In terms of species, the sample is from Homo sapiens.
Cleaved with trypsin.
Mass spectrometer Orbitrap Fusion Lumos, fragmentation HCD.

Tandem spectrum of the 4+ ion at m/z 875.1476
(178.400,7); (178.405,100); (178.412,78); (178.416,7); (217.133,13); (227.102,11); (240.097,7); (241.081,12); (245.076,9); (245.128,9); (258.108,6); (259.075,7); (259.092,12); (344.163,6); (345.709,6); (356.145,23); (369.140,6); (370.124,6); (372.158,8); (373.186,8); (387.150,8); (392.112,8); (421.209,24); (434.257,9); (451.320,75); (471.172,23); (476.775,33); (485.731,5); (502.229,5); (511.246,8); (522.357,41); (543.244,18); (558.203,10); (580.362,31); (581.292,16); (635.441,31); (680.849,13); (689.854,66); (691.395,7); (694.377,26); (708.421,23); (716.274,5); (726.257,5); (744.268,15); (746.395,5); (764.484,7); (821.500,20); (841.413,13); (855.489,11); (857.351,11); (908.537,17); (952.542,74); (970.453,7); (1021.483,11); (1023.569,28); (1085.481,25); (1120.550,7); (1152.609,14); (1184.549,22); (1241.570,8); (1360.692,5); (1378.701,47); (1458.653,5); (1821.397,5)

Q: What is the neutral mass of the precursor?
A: 3496.561 Da, obtained as 4 × (m/z − 1.00728).

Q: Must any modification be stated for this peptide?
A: Yes, the peptide is modified: a TMTpro tag on the N-terminus, oxidation on M2, oxidation on M4 and a TMTpro tag on K24.

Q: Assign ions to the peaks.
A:
451.320 y_1
580.362 y_2
708.421 y_3
855.489 y_4
952.542 y_5
476.775 y_5^2
434.257 b_1
581.292 b_2
694.377 b_3
841.413 b_4
970.453 b_5
1085.481 b_6
1184.549 b_7
1241.570 b_8
691.395 y_3-17
345.709 y_3-18^2
1021.483 b_6-64
1120.550 b_7-64
217.133 PF-28 internal
240.097 EQ-18 internal
241.081 EE-18 internal
245.076 ED internal
245.128 PF internal
258.108 EQ internal
259.092 EE internal
369.140 EEQ-18 internal
373.186 PFQ internal
387.150 EEQ internal
392.112 M(ox)ED internal
502.229 PFQE internal

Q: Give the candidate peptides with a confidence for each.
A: (tmtpro)-EM(ox)LM(ox)EDVGSEEEQEEEDEAPFQEK(tmtpro) (firm)

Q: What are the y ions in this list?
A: y1, y2, y3, y4 and y5.

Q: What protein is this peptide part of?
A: Nuclear ubiquitous casein and cyclin-dependent kinase substrate 1 (NUCKS1, Q9H1E3), residues 105 to 128.